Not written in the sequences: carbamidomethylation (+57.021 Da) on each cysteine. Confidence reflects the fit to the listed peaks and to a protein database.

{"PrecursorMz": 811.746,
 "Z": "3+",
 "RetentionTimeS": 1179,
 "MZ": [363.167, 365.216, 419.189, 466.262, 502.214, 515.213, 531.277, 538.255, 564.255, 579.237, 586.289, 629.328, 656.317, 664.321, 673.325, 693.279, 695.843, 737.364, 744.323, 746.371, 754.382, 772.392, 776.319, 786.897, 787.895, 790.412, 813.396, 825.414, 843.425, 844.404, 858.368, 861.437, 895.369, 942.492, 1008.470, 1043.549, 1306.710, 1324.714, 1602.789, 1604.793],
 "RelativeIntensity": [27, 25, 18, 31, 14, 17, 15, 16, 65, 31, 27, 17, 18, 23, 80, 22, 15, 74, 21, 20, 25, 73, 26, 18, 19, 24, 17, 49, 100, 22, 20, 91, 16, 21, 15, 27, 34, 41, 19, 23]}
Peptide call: no peptide assigned

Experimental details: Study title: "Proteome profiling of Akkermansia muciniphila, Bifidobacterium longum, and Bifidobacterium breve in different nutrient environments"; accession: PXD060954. The biological source of the sample is Akkermansia muciniphila ATCC BAA-835. Sample conditions: strain: ATCC BAA-835; treatment: monoculture; medium: BHI base medium; material: cell pellet; time: 24 h. The protease here was trypsin. Tandem mass spectra were obtained on timsTOF Pro.